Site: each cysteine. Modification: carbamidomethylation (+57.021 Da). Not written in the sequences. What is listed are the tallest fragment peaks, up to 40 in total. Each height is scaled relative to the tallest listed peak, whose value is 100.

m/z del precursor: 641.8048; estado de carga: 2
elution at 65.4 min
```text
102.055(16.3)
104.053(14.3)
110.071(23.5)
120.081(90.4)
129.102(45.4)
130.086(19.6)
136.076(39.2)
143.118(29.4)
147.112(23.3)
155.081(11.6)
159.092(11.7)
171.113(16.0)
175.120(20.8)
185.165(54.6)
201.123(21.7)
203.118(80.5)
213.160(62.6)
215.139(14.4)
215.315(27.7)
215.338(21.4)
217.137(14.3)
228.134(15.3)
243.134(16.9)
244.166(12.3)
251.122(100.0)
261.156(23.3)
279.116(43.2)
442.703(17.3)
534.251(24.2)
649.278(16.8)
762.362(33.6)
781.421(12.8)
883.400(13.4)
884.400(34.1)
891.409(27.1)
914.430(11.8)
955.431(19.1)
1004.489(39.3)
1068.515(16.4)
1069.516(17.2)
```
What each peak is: [(251.122, "a2"), (120.081, "immonium F"), (129.102, "y1-18"), (279.116, "b2"), (1004.489, "y9"), (762.362, "y7"), (891.409, "y8"), (534.251, "y5"), (147.112, "y1"), (261.156, "y2"), (130.086, "y1-17"), (649.278, "y6"), (102.055, "immonium E"), (104.053, "immonium M")]
Proposed sequence: FMIELDGTDNK
Est. probability: 0.99
Chemical formula: C55H87N13O20S | Monoisotopic mass: 1281.5911 Da | Cleavages seen: 7 of 10 | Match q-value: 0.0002 | Precursor neutral mass: 1281.595 Da | Order taken from the database: F1-M2, G7-D9

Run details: Digestion was done with trypsin. MS instrument: Q Exactive HF-X | fragmentation: HCD.